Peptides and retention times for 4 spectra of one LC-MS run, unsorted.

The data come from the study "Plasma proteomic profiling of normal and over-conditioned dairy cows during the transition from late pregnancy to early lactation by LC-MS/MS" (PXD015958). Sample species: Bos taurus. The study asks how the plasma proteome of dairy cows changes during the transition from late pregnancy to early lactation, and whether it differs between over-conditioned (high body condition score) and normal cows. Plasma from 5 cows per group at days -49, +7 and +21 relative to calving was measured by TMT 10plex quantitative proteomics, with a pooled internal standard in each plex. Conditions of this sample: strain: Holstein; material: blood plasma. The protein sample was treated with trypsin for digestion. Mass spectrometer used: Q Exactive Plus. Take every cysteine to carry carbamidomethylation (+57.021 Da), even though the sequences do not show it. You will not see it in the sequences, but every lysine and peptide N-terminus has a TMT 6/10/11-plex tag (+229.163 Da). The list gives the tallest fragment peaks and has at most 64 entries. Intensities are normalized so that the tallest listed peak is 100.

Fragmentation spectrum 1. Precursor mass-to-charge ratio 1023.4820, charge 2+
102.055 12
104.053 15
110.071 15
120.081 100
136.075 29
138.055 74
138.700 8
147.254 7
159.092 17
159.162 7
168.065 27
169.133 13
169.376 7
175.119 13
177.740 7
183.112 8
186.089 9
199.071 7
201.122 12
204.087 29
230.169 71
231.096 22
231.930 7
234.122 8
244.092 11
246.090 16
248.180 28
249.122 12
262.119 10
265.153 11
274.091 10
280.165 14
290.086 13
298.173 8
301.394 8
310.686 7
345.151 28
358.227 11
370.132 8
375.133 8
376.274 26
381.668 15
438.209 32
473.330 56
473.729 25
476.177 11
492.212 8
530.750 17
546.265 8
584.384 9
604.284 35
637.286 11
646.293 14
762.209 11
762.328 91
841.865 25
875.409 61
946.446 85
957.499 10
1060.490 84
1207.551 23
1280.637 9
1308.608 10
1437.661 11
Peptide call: QCEDLANFTENMVVF
Probability: 99%
Competing matches: none
Peak identities:
120.081  immonium F
762.328  b(4)
946.446  b(6)
1060.490  b(7)
230.169  cleaved tag
875.409  b(5)
1207.551  b(8)
104.053  immonium M
102.055  immonium E
1437.661  b(10)
265.153  y(2)
476.177  TENM internal
358.227  b(1)
1308.608  b(9)
375.133  ENM internal
RT: 110.4 min

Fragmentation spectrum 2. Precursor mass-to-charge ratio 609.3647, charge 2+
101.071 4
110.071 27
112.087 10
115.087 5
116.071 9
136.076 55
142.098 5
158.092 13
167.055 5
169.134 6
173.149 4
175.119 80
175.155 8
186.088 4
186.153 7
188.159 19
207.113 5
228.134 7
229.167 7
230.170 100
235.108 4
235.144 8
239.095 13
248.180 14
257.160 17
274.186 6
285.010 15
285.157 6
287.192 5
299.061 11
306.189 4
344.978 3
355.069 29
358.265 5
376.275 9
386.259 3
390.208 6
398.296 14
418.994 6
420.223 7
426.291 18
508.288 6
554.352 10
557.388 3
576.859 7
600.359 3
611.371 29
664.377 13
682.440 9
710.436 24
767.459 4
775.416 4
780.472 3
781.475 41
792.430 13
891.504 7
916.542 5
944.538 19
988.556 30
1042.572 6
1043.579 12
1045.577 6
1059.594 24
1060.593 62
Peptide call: PVQGVAYVR
Probability: 99%
Competing matches: none
Peak identities:
230.170  cleaved tag
175.119  y(1)
136.076  immonium Y
781.475  b(6)
611.371  b(4)
710.436  b(5)
944.538  b(7)
426.291  b(2)
257.160  y(2)-NH3
398.296  a(2)
664.377  y(6)
792.430  y(7)
158.092  y(1)-NH3
554.352  b(3)
112.087  immonium R-NH3
682.440  a(5)
420.223  y(3)-NH3
228.134  VQ internal
891.504  y(8)
508.288  y(4)
285.157  VQG internal
274.186  y(2)
916.542  a(7)
207.113  AY-CO internal
235.108  AY internal
775.416  y(7)-NH3
101.071  immonium Q
186.088  QG internal
600.359  precursor-H2O^2
RT: 56.1 min

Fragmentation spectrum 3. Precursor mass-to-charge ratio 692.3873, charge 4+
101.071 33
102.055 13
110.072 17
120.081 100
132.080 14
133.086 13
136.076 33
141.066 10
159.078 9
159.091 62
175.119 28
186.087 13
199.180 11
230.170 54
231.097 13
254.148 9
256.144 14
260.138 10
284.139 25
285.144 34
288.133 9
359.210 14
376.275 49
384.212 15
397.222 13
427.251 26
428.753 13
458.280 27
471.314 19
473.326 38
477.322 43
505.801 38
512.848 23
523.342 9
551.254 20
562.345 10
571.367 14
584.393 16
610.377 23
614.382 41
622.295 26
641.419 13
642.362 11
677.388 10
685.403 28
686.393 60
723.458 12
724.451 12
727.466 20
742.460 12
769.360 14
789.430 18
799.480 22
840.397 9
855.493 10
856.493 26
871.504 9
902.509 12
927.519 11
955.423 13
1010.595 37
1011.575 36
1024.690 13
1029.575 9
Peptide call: LDLN(deam)LGAQATWTELPWLHTK
Probability: 99%
Competing matches: none
Peak identities:
159.091  immonium W
686.393  b(4)
230.170  cleaved tag
376.275  y(1)
477.322  y(2)
614.382  y(3)
505.801  y(6)^2
1010.595  y(6)
101.071  immonium Q
458.280  b(2)
856.493  b(6)
799.480  b(5)
727.466  y(4)
110.072  immonium H
571.367  b(3)
102.055  immonium E
397.222  LPW internal
562.345  y(7)^2
677.388  y(9)^2
RT: 105.3 min

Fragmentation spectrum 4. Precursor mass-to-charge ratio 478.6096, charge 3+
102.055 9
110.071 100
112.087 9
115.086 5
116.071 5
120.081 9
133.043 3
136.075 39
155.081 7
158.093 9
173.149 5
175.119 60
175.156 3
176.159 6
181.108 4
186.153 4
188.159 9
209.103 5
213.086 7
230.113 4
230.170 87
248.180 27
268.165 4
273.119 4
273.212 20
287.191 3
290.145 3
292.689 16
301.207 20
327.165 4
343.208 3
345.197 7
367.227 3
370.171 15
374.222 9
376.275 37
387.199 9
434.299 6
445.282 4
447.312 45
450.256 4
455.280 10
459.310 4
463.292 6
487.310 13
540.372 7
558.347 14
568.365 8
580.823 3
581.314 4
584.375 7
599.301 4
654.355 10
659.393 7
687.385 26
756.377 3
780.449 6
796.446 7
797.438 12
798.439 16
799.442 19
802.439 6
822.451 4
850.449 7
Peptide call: GSLAEYHAK
Probability: 99%
Competing matches: none
Peak identities:
110.071  immonium H
230.170  cleaved tag
447.312  y(2)
136.075  immonium Y
376.275  y(1)
687.385  b(5)
292.689  y(3)^2
558.347  b(4)
487.310  b(3)
374.222  b(2)
102.055  immonium E
584.375  y(3)
850.449  b(6)
659.393  a(5)
459.310  a(3)
822.451  a(6)
287.191  b(1)
RT: 47.0 min